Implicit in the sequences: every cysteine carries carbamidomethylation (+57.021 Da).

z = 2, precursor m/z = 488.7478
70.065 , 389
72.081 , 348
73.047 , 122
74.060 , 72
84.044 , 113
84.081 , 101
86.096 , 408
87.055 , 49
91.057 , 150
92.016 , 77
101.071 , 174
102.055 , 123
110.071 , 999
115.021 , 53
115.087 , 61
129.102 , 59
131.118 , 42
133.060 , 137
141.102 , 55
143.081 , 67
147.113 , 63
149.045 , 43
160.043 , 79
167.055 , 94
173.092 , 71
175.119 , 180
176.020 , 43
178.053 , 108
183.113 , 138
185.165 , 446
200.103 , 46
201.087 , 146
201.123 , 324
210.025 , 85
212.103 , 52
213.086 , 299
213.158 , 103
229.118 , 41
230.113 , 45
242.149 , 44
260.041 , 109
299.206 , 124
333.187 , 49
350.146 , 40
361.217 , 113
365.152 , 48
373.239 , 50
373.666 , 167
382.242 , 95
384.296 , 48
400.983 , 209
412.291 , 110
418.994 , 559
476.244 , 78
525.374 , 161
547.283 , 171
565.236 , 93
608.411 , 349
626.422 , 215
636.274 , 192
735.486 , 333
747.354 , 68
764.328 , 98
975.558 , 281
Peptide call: VLQATCER 0.65
Identified fragments:
72.081 → Imm-V
74.060 → Imm-T
84.044 → Imm-E-H2O
86.096 → Imm-L/I
101.071 → Imm-Q
102.055 → Imm-E
175.119 → y1
185.165 → a2
213.158 → b2
373.666 → y6-H2O^2+
565.236 → y4
636.274 → y5
764.328 → y6

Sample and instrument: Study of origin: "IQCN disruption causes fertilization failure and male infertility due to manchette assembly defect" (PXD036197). The sample is from Mus musculus. Recorded for this sample: strain: C57BL/6J; material: testis; time: 8 weeks of age; extract: calmodulin immunoprecipitation eluate. Enzyme: trypsin. The data come from Q Exactive HF. Note that fragments of known charge are reported as if singly charged.